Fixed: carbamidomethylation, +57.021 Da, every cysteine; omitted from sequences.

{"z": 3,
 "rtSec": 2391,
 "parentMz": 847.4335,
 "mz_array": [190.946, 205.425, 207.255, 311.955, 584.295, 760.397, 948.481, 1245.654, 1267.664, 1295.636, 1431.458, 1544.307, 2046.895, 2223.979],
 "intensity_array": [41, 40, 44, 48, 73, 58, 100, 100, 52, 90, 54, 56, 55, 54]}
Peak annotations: y12 at 1295.636 | y17²⁺ at 948.481 | b11 at 1245.654
Plausible peptides:
1) LSVSEEPPLHRVTTGPPSTDHQR | 0.60
Measured neutral mass: 2539.279 Da

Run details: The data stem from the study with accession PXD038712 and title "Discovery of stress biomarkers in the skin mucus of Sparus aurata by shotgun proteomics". The sample was sourced from Sparus aurata. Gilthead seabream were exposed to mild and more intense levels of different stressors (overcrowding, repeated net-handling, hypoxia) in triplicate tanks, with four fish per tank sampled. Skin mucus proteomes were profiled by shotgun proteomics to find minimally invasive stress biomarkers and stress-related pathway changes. Enzymatic digestion was performed using trypsin. Acquisition was done on Q Exactive.